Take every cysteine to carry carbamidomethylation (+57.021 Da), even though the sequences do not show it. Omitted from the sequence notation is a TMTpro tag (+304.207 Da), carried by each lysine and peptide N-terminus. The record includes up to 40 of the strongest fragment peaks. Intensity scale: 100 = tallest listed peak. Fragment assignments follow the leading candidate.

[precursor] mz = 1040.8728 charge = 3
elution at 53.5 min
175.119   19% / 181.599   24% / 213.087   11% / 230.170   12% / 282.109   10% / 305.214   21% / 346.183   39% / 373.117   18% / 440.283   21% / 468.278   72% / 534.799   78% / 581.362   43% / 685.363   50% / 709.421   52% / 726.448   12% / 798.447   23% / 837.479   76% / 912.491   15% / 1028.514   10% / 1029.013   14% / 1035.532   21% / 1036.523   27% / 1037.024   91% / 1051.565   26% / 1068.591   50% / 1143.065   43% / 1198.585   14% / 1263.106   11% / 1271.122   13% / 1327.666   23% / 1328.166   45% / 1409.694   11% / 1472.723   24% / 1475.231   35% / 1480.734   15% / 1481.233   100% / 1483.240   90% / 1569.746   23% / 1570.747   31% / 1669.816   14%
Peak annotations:
175.119 y1
213.087 PD internal
305.214 cleaved tag
346.183 y3
373.117 PDC internal
440.283 a1
468.278 b1
534.799 y9++
581.362 b2
685.363 y6
709.421 b3
798.447 y7
837.479 b4
1036.523 y18++
1051.565 y9-NH3
1068.591 y9
1569.746 y14-NH3
1570.747 y14-NH3 isotope
Best match: YLQQPDCLLVGTNMDNRLPLENGR
Match confidence: 0.90
Chemical formula: C127[13C]7H219N37[15N]2O42S2; Theoretical neutral mass: 3119.5817 Da; Cleavages seen: 10 of 23; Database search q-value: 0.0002; Protein match: Glycerol-3-phosphate phosphatase (Pgp, Q8CHP8); Organism: Mus musculus; Neutral mass: 3119.597 Da; Residues the ladder does not order: P5-D6, C7-D15, N16-R17, P19-E21, N22-G23

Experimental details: The sample originates from Mus musculus. Protease used: trypsin. Spectra were acquired by HCD fragmentation; the instrument was Orbitrap Eclipse.